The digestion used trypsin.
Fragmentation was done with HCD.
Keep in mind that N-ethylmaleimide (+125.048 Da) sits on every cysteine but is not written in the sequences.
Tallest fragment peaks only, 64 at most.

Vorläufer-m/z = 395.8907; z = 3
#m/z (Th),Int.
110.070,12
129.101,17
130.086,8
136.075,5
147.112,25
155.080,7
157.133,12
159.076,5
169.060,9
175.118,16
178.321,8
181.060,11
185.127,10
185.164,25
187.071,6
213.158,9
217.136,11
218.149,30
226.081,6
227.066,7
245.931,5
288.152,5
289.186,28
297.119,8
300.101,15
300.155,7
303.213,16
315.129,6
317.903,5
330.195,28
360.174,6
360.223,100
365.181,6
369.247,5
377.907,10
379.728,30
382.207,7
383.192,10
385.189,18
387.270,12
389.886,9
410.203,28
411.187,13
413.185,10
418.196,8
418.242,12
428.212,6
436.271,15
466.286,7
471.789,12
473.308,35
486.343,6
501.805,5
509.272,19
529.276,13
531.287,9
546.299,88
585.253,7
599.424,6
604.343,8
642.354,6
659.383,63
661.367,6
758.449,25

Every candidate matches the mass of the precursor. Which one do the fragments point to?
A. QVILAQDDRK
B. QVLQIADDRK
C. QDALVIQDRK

Selected: C, QDALVIQDRK.

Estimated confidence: near certain
Peak assignments: y1 (147.112) | y2 (303.213) | y3 (418.242) | y4 (546.299) | y5 (659.383) | y5^2 (330.195) | y6 (758.449) | y6^2 (379.728) | y7^2 (436.271) | y8^2 (471.789) | b3 (315.129) | b4 (428.212) | y1-H2O (129.101) | y1-NH3 (130.086) | y4-NH3 (529.276) | y5-NH3 (642.354) | b2-H2O (226.081) | b2-NH3 (227.066) | b3-H2O (297.119) | b4-H2O (410.203) | b4-NH3 (411.187) | b5-H2O (509.272) | precursor-H2O^3 (389.886) | int AL-CO (157.133) | int DA-CO (159.076) | int AL (185.127) | int LV-CO (185.164) | int DA (187.071) | int LV (213.158) | int DAL (300.155)